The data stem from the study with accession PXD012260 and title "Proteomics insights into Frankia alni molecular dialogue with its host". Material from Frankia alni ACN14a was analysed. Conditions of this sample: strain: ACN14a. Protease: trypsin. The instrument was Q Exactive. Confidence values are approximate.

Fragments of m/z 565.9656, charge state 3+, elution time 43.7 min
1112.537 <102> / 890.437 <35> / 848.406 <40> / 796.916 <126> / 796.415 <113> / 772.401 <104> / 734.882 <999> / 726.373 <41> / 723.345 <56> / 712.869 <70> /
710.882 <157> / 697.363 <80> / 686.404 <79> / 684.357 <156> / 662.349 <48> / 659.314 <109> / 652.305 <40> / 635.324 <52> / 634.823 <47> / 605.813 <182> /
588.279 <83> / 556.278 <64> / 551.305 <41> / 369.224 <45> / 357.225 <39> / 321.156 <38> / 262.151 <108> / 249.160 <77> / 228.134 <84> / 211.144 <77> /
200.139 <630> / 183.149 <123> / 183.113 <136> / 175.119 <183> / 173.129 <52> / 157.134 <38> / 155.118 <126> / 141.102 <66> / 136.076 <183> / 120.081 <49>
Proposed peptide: NITVRPQDLASYYR
Probability correct: 0.99
Mods: none
Theoretical neutral mass: 1694.8740 Da
Precursor error: +0.6 ppm
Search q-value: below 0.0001
Protein: Uncharacterized protein (FRAAL6236, Q0RCG5)
Organism: Frankia alni
Order taken from the database: N1-I2, P6-D8, S11-Y13
Fragment assignments:
136.076: imm(Y)
175.119: y1
200.139: a2
228.134: b2
321.156: y2-NH3
357.225: int. TVR
588.279: y4
634.823: y10²⁺
635.324: y10²⁺ isotope
659.314: y5
684.357: y11²⁺
726.373: y12-NH3²⁺
734.882: y12²⁺
772.401: y6
1112.537: y9